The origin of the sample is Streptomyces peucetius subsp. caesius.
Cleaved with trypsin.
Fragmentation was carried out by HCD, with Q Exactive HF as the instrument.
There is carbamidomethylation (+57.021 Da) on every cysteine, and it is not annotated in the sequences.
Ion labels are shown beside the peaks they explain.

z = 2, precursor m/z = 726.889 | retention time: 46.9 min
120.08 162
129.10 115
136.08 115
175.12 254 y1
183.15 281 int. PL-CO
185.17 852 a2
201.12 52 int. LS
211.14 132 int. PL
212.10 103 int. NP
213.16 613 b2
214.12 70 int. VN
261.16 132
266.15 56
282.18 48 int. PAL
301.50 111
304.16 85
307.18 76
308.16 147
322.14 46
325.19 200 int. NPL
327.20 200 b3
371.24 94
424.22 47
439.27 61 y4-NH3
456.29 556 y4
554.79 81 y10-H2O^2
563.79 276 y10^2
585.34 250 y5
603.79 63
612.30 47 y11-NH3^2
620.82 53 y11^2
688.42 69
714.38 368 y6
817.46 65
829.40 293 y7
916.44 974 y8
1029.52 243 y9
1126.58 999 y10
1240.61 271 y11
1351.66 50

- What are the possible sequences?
    LVNPLSDEEPALR (confidence 0.99)

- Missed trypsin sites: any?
  Count: 0.

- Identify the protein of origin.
  Phenylalanine--tRNA ligase beta subunit (pheT, A0ABY6I5A8), residues 549 to 561.